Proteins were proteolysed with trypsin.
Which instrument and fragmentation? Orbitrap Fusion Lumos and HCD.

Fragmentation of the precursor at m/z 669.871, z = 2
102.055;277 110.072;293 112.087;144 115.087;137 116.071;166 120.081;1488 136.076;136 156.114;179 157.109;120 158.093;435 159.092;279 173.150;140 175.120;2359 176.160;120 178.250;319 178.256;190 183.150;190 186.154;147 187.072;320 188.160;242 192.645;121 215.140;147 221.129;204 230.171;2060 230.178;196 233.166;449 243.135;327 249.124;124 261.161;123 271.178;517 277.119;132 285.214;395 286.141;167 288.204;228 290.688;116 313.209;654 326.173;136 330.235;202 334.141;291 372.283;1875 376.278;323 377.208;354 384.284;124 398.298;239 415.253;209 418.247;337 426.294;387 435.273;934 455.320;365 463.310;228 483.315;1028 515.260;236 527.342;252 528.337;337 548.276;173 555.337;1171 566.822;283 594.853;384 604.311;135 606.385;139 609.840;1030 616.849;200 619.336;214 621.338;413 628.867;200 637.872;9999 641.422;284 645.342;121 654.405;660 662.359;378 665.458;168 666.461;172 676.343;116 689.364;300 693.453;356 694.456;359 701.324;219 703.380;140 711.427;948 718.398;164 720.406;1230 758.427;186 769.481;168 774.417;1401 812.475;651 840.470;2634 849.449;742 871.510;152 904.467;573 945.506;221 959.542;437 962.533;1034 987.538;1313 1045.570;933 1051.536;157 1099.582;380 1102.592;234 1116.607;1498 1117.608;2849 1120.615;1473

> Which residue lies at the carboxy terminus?
The residue is arginine (R).

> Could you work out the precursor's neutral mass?
1337.727 Da; that is (m/z − 1.00728) times 2.

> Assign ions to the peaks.
175.120 y1 +R
288.204 y2 +I
435.273 y3 +F
621.338 y5 +GE
720.406 y6 +V
849.449 y7 +E
962.533 y8 +I
377.208 b1 +[TMT6plex]-M[Oxidation]
619.336 b3 +IE
718.398 b4 +V
904.467 b6 +GE
1051.536 b7 +F
157.109 y1-H2O
158.093 y1-NH3
271.178 y2-NH3
418.247 y3-NH3
604.311 y5-NH3
703.380 y6-NH3
945.506 y8-NH3
426.294 b2-CH4SO
555.337 b3-CH4SO
654.405 b4-CH4SO
711.427 b5-CH4SO
840.470 b6-CH4SO
987.538 b7-CH4SO
637.872 p-CH4SO++
102.055 imm(E)
112.087 imm(R-NH3)
120.081 imm(F)
230.171 tag ion

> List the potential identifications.
[TMT6plex]-M[Oxidation]IEVGEFIR [firm, 99%]

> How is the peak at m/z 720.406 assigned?
The ion y6 gives the peak at m/z 720.406; it corresponds to the last 6 residues (VGEFIR), charge 1+.

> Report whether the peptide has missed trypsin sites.
Zero missed sites.

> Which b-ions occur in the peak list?
b1, b3, b4, b6 and b7.

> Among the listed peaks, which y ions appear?
y1, y2, y3, y5, y6, y7 and y8.